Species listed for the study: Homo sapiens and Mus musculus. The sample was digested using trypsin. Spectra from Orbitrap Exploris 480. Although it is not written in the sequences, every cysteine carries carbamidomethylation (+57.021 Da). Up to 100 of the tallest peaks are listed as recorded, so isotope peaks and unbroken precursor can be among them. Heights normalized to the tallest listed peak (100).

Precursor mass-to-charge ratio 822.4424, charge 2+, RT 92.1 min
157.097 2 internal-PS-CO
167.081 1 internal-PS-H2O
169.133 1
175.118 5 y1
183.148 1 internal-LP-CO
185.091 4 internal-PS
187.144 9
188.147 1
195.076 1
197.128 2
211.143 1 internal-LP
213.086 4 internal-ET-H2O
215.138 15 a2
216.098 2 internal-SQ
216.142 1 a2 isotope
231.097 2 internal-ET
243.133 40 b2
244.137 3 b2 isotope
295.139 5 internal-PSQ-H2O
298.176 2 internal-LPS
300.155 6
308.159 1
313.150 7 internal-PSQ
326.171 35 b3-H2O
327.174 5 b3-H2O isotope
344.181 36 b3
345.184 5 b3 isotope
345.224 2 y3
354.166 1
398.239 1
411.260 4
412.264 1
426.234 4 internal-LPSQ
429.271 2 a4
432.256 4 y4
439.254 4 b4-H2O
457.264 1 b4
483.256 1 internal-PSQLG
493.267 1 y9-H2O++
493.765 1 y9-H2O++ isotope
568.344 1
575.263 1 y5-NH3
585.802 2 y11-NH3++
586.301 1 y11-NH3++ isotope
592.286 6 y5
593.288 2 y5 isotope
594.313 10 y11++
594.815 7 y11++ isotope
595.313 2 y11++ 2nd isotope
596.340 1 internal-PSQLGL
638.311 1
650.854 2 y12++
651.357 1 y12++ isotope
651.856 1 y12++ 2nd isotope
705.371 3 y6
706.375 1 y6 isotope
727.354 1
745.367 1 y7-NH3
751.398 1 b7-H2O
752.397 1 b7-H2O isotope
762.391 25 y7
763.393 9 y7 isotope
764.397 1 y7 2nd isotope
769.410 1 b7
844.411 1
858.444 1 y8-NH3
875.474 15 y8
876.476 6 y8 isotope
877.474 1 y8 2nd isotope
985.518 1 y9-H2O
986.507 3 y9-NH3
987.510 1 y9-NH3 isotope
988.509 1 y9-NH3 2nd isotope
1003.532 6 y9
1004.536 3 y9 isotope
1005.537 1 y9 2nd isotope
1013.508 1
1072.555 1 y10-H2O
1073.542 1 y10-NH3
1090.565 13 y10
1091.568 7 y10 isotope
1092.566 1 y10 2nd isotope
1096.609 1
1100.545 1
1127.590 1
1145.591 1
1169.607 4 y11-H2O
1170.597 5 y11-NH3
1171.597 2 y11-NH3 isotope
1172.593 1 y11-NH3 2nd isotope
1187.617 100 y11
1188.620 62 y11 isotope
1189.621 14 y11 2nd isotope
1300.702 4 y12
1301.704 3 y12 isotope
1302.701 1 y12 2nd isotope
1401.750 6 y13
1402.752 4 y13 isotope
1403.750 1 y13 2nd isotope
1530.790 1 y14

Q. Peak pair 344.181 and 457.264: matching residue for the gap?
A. The distance between the peaks is 113.083, which fits the residue mass of leucine or isoleucine (L/I), 113.084.

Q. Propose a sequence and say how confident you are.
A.
  LETLPSQLGLCSGLR: very strong

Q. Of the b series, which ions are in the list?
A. b2, b3, b4 and b7.